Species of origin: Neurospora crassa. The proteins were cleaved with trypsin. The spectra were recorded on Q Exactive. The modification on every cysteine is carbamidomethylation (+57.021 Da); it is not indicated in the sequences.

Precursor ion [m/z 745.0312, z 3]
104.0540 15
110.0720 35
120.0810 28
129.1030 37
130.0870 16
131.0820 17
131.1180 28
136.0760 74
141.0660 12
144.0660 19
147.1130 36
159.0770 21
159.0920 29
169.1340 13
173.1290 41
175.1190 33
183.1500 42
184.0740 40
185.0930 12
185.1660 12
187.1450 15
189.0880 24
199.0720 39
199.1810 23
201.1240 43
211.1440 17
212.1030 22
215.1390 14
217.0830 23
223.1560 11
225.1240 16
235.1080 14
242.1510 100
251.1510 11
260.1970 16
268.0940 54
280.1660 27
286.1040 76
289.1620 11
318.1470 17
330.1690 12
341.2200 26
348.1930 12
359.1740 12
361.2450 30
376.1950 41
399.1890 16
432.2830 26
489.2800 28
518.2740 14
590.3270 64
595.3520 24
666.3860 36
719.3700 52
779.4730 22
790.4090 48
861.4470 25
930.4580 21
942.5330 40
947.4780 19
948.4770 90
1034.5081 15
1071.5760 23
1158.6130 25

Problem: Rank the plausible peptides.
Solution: GTATYYSIMSPISAAETISNR
Conf.: 0.99

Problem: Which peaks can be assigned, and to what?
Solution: 175.1190 (y1) | 289.1620 (y2) | 376.1950 (y3) | 489.2800 (y4) | 590.3270 (y5) | 719.3700 (y6) | 790.4090 (y7) | 861.4470 (y8) | 948.4770 (y9) | 1158.6130 (y11) | 159.0770 (b2) | 930.4580 (y9-H2O) | 141.0660 (b2-H2O) | 212.1030 (b3-H2O) | 131.0820 (a2) | 104.0540 (imm(M)) | 136.0760 (imm(Y))

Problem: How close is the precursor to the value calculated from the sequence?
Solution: The mass error is -0.7 ppm, as the calculated m/z is 745.0317.